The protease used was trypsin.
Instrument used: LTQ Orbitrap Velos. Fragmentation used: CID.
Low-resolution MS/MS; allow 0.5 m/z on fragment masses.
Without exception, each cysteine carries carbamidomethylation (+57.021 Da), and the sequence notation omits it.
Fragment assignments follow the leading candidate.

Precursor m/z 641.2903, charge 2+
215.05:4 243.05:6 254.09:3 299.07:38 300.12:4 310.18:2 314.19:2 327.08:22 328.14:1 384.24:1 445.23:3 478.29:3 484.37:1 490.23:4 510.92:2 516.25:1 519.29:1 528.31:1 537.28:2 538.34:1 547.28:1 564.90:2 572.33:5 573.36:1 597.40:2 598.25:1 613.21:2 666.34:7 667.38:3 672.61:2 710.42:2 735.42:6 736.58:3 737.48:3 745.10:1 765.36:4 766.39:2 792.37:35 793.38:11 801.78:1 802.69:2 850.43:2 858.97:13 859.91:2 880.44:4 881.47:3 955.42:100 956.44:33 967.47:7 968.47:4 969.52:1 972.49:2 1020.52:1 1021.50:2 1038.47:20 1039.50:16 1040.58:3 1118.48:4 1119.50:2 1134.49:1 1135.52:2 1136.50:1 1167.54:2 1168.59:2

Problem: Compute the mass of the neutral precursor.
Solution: 1280.566 Da, found by subtracting 1.00728 from the m/z and multiplying the difference by 2.

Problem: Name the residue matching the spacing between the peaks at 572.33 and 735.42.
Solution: The residue mass of tyrosine (Y) is 163.06, which matches the gap of 163.09.

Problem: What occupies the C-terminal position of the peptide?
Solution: K (lysine).

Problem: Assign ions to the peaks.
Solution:
ion	m/z
a2	299.07
b2	327.08
y7++	478.29
b3	490.23
y4	572.33
y4 isotope	573.36
y5	735.42
y5 isotope	736.58
y6	792.37
y6 isotope	793.38
y7	955.42
y7 isotope	956.44
y8	1118.48
y8 isotope	1119.50

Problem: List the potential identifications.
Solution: YYYGYYVYK
Assignment confidence: high

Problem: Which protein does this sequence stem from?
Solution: Oligopeptidase F (pepF, Q600D5, Mesomycoplasma hyopneumoniae), residues 517 to 525.

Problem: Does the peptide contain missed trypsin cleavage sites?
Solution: There are none.

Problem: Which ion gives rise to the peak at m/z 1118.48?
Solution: The peak at m/z 1118.48 is assigned to y8, which represents the last 8 residues (YYGYYVYK), charge 1+.